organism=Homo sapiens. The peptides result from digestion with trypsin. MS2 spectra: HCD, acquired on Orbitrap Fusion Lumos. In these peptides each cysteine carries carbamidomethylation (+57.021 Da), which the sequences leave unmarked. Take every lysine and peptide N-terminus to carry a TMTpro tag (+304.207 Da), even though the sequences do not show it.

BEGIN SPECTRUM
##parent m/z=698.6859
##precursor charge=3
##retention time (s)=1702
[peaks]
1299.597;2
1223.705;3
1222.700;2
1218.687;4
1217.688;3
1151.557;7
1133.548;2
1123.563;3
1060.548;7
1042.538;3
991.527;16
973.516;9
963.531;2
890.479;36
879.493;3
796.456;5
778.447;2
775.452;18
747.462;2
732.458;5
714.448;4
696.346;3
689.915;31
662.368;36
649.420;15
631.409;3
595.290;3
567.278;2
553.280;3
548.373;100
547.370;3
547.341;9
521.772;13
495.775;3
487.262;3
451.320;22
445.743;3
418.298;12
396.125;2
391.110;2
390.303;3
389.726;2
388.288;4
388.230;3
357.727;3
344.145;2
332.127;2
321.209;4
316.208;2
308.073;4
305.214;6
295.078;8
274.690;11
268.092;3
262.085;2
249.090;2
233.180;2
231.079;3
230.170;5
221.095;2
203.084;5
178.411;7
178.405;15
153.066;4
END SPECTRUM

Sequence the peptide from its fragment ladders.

The precursor ion (m/z 698.6859, charge 3+) has a neutral mass of 2093.036 Da.

y fragments, read from the C-terminus, starting with one water and one proton (19.018):
y1 451.320: +432.302 = K(+304.21)
y2 548.373: +97.053 = P
y3 649.420: +101.047 = T
y4 796.456: +147.036 = M(+15.99)
End of the y ladder to MH+: 1297.59 = an unassigned stretch

b series | from N-terminus | start H+ (1.007):
b1 418.298: +417.291 = L/I with the terminal +304.21
b2 547.341: +129.043 = E
b3 662.368: +115.027 = D
b4 775.452: +113.084 = L/I
b5 890.479: +115.027 = D
b6 991.527: +101.048 = T
b7 1151.557: +160.030 = C(+57.02)

Between the cleavages of b 1151.557 and y 796.456, by the precursor mass: 147.04 = M(+15.99)

The matched peptide is LEDLDTCM[+15.9949]M[+15.9949]TPK, calculated mass 2093.034 Da. The ladders do not distinguish L from I.

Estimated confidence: 99%
Annotation: 221.10 int(M[+15.9949]T-CO), 231.08 int(M[+15.9949]T-H2O), 249.09 int(M[+15.9949]T), 262.09 int(TC), 274.69 y2++, 295.08 int(M[+15.9949]M[+15.9949]), 305.21 intact tag, 308.07 int(CM[+15.9949]), 316.21 y3-H2O++, 344.15 int(DLD), 389.73 y4-H2O++, 390.30 a1+, 396.13 int(M[+15.9949]M[+15.9949]T), 418.30 b1+, 451.32 y1+, 547.34 b2+, 548.37 y2+, 631.41 y3-H2O+, 649.42 y3+, 662.37 b3+, 732.46 y4-CH4SO+, 747.46 a4+, 775.45 b4+, 778.45 y4-H2O+, 796.46 y4+, 879.49 y5-CH4SO+, 890.48 b5+, 963.53 a6+, 973.52 b6-H2O+, 991.53 b6+, 1123.56 a7+, 1133.55 b7-H2O+, 1151.56 b7+